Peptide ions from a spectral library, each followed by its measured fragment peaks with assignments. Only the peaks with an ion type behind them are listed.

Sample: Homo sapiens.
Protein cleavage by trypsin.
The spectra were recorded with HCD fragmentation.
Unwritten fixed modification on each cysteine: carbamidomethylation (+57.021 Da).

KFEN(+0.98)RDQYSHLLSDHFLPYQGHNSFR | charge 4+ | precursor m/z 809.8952
mz:110.072 ab:209 [imm. H]
mz:120.082 ab:227 [imm. F]
mz:136.077 ab:121 [imm. Y]
mz:158.094 ab:112 [y1-17]
mz:175.120 ab:72 [y1]
mz:186.089 ab:158 [internal QG]
mz:389.186 ab:75 [internal PYQ]
mz:523.267 ab:108 [y4]
mz:544.759 ab:79 [y9-17^2]
mz:553.267 ab:625 [y9^2]
mz:609.811 ab:100 [y10^2]
mz:624.633 ab:454 [b15^3]
mz:653.799 ab:176 [b10^2]
mz:660.327 ab:117 [y5]
mz:673.655 ab:354 [b16^3]
mz:710.340 ab:156 [b11^2]
mz:710.843 ab:164 [b11^2+i]
mz:711.344 ab:228 [b17^3]
mz:717.349 ab:300 [y6]
mz:751.877 ab:89 [y12^2]
mz:766.886 ab:93 [b12^2]
mz:791.376 ab:112 [b6]
mz:845.405 ab:177 [y7]
mz:852.905 ab:78 [y14^2]
mz:867.915 ab:342 [b14^2]
mz:909.452 ab:158 [y15^2]
mz:936.446 ab:379 [b15^2]
mz:965.993 ab:76 [y16^2]
mz:966.494 ab:106 [y16^2+i]
mz:990.457 ab:202 [y8-18]
mz:1008.476 ab:106 [y8]
mz:1009.975 ab:184 [b16^2]
mz:1036.817 ab:123 [y25^3]
mz:1066.525 ab:382 [b17^2]
mz:1105.528 ab:999 [y9]
mz:1218.620 ab:133 [y10]
Est. probability: 0.90
Also possible: KFENRDQ(+0.98)YSHLLSDHFLPYQGHNSFR - 0.05